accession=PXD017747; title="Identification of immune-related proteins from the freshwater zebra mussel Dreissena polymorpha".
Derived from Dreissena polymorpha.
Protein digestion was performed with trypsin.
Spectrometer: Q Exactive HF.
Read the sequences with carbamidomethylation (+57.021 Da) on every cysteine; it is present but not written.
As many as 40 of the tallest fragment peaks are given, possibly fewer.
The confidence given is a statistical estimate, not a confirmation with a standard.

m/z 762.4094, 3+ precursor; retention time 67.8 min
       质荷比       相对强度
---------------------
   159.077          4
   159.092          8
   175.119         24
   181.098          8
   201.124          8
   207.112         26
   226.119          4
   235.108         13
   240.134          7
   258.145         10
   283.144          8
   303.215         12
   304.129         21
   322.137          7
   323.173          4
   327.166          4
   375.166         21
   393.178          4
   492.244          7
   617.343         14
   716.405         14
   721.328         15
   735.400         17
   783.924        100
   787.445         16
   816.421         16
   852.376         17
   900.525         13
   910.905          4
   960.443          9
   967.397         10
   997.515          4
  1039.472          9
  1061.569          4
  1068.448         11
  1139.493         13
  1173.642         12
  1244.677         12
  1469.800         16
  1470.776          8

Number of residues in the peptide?
22 residues long.

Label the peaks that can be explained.
175.12: y1 +R | 303.22: y2 +K | 617.34: y6 | 716.41: y7 +V | 787.45: y8 +A | 900.53: y9 +L | 1173.64: y11 +CI | 1244.68: y12 +A | 1469.80: y14 +PQ | 735.40: y14++ | 783.92: y15++ +P | 235.11: b2 +SF | 322.14: b3 +S | 393.18: b4 +A | 492.24: b5 +V | 816.42: b8 +INP | 304.13: b3-H2O | 375.17: b4-H2O | 207.11: a2 | 159.08: SA internal | 226.12: PQ internal | 240.13: EK-H2O internal | 258.15: EK internal | 323.17: PPQ internal

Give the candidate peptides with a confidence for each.
SFSAVINPPQACILAVGGAEKR, 0.99

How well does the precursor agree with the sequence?
Calculated m/z: 762.4072; error: +2.9 ppm.

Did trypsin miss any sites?
Count: 1. Location: after K21.

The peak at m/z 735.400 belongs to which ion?
The signal at m/z 735.400 corresponds to y14++, namely the last 14 residues (PQACILAVGGAEKR), charge 2+.

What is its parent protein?
Acetyltransferase component of pyruvate dehydrogenase complex (DPMN_022734, A0A9D4SB08), residues 441 to 462 (other genes whose proteins hold it: 1).